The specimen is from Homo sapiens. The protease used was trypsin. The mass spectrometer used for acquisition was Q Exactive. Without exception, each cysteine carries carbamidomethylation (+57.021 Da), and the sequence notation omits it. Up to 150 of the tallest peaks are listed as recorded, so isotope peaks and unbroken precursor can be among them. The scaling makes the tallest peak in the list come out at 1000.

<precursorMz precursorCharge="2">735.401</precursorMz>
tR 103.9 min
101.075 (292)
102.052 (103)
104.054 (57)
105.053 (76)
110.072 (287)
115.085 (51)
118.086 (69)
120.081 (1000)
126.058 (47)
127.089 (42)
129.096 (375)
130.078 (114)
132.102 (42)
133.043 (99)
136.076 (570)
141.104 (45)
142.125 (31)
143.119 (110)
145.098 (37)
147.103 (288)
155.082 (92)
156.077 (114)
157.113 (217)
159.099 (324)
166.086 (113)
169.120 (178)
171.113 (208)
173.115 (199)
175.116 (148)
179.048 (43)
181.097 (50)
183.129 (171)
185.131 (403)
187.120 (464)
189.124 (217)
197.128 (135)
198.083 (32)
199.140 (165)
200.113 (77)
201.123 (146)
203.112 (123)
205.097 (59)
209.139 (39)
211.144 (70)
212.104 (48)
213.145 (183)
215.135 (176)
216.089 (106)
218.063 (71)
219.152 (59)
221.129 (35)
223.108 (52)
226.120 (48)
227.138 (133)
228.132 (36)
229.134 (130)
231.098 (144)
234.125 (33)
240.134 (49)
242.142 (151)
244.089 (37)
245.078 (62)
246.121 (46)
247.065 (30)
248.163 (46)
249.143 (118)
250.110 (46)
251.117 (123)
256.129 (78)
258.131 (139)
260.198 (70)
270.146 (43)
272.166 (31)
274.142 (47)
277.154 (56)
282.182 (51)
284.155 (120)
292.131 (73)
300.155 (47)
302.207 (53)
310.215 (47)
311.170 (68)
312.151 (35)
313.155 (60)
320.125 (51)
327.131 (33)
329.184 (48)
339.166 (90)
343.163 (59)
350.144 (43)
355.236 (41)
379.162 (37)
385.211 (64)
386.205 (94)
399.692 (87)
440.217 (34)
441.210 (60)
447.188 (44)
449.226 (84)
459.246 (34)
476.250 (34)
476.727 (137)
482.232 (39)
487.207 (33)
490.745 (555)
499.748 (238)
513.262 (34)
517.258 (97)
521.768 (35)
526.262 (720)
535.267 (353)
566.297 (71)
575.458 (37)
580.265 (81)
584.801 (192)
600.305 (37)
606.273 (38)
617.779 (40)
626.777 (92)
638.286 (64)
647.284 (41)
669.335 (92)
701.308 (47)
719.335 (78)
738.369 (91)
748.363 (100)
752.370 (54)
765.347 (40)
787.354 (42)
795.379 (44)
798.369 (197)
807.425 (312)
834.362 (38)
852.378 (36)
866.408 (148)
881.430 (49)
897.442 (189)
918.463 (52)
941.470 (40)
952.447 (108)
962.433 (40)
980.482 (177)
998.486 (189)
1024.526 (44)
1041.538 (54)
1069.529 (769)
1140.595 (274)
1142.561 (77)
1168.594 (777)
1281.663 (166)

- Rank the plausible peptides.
  SVRPNDEVTAVLAV - 0.99

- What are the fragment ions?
  y1: 118.09
y2: 189.12
y3: 302.21
b6: 669.34
b7: 798.37
b7²⁺: 399.69
b8: 897.44
b8²⁺: 449.23
b9: 998.49
b9²⁺: 499.75
b10: 1069.53
b10²⁺: 535.27
b11: 1168.59
b11²⁺: 584.80
b12: 1281.66
y2-H2O: 171.11
b8-H2O²⁺: 440.22
b9-H2O: 980.48
b9-H2O²⁺: 490.75
b10-H2O²⁺: 526.26
a10: 1041.54
a11: 1140.60
int. PND: 327.13
int. AVLA: 355.24

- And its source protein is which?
  Prolactin-inducible protein (PIP, P12273), residues 45 to 58.

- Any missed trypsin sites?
  Missed sites: 0.

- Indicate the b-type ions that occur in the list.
  b6, b7, b8, b9, b10, b11 and b12.